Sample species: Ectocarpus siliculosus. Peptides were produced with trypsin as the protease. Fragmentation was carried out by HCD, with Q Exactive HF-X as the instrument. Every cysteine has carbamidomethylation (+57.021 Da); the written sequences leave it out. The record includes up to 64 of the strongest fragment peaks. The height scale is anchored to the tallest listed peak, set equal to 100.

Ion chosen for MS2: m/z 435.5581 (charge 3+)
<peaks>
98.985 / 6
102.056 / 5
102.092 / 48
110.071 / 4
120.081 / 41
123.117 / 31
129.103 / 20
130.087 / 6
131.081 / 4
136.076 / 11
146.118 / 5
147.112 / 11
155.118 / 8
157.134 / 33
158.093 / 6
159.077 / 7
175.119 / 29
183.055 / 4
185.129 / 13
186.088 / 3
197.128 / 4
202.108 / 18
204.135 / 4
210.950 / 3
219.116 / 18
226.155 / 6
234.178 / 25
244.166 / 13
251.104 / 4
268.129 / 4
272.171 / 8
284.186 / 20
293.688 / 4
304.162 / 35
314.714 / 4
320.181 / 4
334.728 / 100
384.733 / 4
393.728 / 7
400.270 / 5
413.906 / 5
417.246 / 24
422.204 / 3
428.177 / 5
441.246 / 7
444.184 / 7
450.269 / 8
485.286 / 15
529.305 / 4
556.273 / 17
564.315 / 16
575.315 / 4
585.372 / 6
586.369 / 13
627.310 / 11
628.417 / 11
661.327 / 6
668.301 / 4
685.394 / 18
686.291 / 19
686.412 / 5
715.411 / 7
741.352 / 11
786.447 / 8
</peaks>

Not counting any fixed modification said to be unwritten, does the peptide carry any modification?
The answer is no.

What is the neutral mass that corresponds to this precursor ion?
With 1.00728 as the proton mass, (m/z − 1.00728) × 3 = 1303.652 Da.

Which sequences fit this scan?
KPSGADANFLER
Match confidence: 99%

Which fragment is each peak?
F immonium	120.081
y2	304.162
y1	175.119
y3	417.246
b6	556.273
y4	564.315
b7	627.310
b8	741.352
b5	441.246
y5-NH3	661.327
b2	226.155
y1-NH3	158.093
internal-PSGAD	428.177
E immonium	102.056
Probable co-eluting peptide: M(+15.99)VSALAESVKPR (3+, m/z 435.24): y2 272.171, y3 400.270, y5 586.369, y6 715.411, y7 786.447